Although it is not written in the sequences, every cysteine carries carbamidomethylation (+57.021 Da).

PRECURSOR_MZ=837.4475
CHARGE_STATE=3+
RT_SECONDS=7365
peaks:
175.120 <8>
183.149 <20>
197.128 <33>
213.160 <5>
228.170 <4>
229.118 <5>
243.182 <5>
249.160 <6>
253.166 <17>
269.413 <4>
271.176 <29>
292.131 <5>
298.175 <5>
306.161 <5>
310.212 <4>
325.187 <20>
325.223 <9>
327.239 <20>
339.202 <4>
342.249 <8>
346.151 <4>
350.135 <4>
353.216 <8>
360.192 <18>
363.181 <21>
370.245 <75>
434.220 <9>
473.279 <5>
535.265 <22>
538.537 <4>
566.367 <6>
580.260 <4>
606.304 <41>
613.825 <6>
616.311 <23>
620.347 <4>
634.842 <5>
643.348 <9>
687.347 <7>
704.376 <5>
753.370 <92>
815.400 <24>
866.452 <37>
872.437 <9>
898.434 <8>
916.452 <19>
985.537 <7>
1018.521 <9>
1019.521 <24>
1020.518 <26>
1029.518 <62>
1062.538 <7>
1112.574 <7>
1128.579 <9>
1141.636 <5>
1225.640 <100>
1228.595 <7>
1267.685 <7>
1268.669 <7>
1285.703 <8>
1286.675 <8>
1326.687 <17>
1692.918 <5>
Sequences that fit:
* (+43.01)-KVVPVQYQAQTPVYLFATAGMR	probable
Modifications: carbamylation on the N-terminus
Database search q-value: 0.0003
Protein match: Uncharacterized protein (NEMVEDRAFT_v1g236715, A7RX67)
Organism: Nematostella vectensis
Annotated peaks: 1225.640 y11 | 753.370 y7 | 370.245 b3 | 1029.518 y9 | 606.304 y6 | 866.452 y8 | 197.128 int VP | 271.176 b2 | 616.311 int PVQYQ | 535.265 y5 | 363.181 y3 | 325.187 int PVQ | 360.192 int PVY | 1326.687 y12 | 253.166 b2-H2O | 1128.579 y10 | 643.348 b11^2+ | 434.220 y4 | 175.120 y1 | 353.216 b3-NH3 | 1285.703 b11 | 342.249 a3 | 1062.538 y19-NH3^2+ | 985.537 b8 | 687.347 int PVQYQA | 1268.669 b11-NH3 | 1267.685 b11-H2O | 566.367 b5 | 292.131 int QY | 243.182 a2 | 473.279 int PVYL | 298.175 int TPV | 634.842 b11-NH3^2+ | 306.161 y2 | 620.347 int PVYLF | 339.202 b6-NH3^2+ | 346.151 y3-NH3

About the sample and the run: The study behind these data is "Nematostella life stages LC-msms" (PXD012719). The sample was sourced from Nematostella vectensis. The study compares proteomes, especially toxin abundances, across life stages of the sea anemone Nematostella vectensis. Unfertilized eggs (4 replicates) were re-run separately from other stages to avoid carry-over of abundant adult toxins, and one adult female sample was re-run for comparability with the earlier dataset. Enzyme used for proteolysis: trypsin. Measured on Q Exactive (HCD).